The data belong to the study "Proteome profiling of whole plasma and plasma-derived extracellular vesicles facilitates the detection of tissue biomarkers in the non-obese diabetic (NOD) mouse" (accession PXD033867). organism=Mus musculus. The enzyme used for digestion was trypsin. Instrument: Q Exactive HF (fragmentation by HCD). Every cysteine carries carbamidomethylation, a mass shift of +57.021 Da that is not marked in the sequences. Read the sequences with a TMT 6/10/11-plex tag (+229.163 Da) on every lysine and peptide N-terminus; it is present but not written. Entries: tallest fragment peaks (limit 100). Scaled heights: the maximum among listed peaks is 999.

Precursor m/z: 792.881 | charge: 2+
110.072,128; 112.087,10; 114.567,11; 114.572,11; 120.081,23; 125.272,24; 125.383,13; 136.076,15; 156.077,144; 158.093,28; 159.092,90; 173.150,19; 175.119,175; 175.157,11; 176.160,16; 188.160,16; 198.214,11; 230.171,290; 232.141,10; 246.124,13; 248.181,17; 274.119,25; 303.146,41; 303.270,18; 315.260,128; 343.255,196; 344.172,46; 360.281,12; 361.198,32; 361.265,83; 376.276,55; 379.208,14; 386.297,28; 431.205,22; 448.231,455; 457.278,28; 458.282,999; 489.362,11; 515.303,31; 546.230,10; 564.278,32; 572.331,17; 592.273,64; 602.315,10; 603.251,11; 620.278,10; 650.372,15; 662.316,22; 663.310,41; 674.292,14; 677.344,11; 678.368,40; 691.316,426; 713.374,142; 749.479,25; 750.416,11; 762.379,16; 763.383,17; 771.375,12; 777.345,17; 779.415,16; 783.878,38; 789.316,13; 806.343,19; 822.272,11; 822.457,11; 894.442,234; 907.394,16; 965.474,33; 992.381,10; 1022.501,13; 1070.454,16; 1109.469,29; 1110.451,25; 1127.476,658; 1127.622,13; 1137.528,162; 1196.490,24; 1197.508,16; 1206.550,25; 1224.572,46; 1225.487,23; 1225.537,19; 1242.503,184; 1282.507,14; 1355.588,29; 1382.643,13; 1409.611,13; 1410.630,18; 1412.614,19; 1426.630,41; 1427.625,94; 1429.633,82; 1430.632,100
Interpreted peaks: 112.087 -> immonium R-NH3 | 136.076 -> immonium Y | 158.093 -> y1-NH3 | 159.092 -> immonium W | 175.119 -> y1 | 230.171 -> tag ion | 246.124 -> internal SW-CO | 274.119 -> internal SW | 315.260 -> a1 | 343.255 -> b1 | 344.172 -> y2-NH3 | 361.198 -> y2 | 431.205 -> y3-NH3 | 448.231 -> y3 | 458.282 -> b2 | 515.303 -> b3 | 546.230 -> y4-NH3 | 603.251 -> y5-NH3 | 620.278 -> y5 | 650.372 -> a4 | 674.292 -> y6-NH3 | 678.368 -> b4 | 691.316 -> y6 | 779.415 -> b5 | 783.878 -> prec-H2O 2+ | 789.316 -> y7-NH3 | 806.343 -> y7 | 894.442 -> b6 | 907.394 -> y8 | 965.474 -> b7 | 1022.501 -> b8 | 1070.454 -> y9 | 1109.469 -> y10-H2O | 1110.451 -> y10-NH3 | 1127.476 -> y10 | 1137.528 -> b9 | 1206.550 -> b10-H2O | 1225.487 -> y11-NH3 | 1242.503 -> y11 | 1382.643 -> a11 | 1410.630 -> b11
Best candidate: LN(deam)GYTDAGDSWR [0.99]
Modified residues: deamidation on N2
Explained intensity: 73%
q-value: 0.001
Source protein: Angiotensin-converting enzyme (Ace, P09470)
Location: 820-831
Measured neutral mass: 1583.747 Da